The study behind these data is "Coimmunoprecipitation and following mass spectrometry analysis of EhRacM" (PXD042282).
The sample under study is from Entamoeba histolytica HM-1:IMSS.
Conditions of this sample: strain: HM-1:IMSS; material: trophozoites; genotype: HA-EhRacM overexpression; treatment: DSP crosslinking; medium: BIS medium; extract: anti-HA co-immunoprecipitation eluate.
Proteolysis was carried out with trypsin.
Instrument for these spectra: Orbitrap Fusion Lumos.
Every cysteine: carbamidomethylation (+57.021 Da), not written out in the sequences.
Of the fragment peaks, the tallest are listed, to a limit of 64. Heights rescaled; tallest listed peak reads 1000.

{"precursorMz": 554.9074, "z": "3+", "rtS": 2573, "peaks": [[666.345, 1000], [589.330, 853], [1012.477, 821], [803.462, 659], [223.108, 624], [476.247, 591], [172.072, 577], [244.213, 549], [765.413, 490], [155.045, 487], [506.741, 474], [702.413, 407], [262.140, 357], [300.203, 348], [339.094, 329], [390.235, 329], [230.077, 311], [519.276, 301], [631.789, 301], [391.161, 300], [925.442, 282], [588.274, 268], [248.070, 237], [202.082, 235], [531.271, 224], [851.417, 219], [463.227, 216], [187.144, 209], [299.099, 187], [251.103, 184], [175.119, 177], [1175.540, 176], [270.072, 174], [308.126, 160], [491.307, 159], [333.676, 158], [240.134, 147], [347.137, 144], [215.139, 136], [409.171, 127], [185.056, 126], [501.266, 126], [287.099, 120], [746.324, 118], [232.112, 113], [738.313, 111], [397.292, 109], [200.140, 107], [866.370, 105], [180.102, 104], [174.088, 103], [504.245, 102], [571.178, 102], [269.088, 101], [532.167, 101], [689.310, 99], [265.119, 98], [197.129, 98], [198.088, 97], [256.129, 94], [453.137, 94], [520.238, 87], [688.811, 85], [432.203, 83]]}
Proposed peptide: GNDNSYSCVFEKDK - confident
Mods: only the fixed ones; Calculated mass: 1661.6992 Da; Cleavages seen: 11 of 13; Protein: Galactose/N-acetyl-D-galactosamine lectin heavy subunit 1 (hgl1, P32022); Measured neutral mass: 1661.700 Da; Residues the ladder does not order: G1-N2, D13-K14
Ion assignments: 155.045 [b2-NH3]; 172.072 [b2]; 174.088 [NS-CO internal]; 202.082 [NS internal]; 223.108 [SY-CO internal]; 230.077 [ND internal]; 248.070 [SC internal]; 251.103 [SY internal]; 262.140 [y2]; 269.088 [b3-H2O]; 270.072 [b3-NH3]; 287.099 [b3]; 333.676 [y5^2]; 347.137 [SCV internal]; 390.235 [y3]; 463.227 [y7^2]; 501.266 [y4-H2O]; 506.741 [y8^2]; 519.276 [y4]; 520.238 [FEKD internal]; 588.274 [y9^2]; 631.789 [y10^2]; 666.345 [y5]; 688.811 [y11^2]; 689.310 [y11^2 M+1]; 746.324 [y12^2]; 765.413 [y6]; 925.442 [y7]; 1012.477 [y8]; 1175.540 [y9]